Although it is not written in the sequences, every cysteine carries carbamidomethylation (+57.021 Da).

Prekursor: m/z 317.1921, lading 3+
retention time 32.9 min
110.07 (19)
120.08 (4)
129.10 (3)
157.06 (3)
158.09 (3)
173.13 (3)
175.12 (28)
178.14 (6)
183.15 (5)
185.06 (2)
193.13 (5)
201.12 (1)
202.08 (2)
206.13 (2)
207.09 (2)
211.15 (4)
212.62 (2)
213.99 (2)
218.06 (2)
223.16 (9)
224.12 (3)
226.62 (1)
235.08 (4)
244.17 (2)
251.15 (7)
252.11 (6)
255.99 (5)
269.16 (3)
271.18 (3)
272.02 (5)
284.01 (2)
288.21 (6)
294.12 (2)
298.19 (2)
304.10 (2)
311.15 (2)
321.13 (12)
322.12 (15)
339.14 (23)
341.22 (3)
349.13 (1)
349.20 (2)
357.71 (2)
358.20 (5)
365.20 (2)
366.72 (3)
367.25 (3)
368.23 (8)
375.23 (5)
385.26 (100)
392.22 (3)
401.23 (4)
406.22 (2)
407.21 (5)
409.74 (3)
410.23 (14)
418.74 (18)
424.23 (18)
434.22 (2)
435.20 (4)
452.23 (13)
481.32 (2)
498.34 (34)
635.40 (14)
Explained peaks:
175.12 y1 +R
288.21 y2 +L
385.26 y3 +P
193.13 y3 2+
498.34 y4 +I
635.40 y5 +H
375.23 y6 2+ +N
418.74 y7 2+ +S
201.12 b2 +LS
452.23 b4 +NH
226.62 b4 2+
158.09 y1-NH3
271.18 y2-NH3
368.23 y3-NH3
481.32 y4-NH3
366.72 y6-NH3 2+
409.74 y7-H2O 2+
410.23 y7-NH3 2+
434.22 b4-H2O
435.20 b4-NH3
173.13 a2
424.23 a4
183.15 internal IP-CO
202.08 internal SN
211.15 internal IP
223.16 internal HI-CO
224.12 internal NH-CO
251.15 internal HI
252.11 internal NH
321.13 internal SNH-H2O
339.14 internal SNH
365.20 internal NHI
110.07 Imm-H
Possible identities:
1. LSNHIPLR 0.99
Chemical formula: C42H72N14O11 | Theoretical neutral mass: 948.5505 Da | Error: +4.2 ppm | Cleavages seen: 7 of 7 | Protein: UDP-glucose:glycoprotein glucosyltransferase 1 (UGGT1, Q9NYU2) | Protein's organism: Homo sapiens | Neutral mass: 948.554 Da

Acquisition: Species sampled: Homo sapiens. Peptide fragmentation: HCD.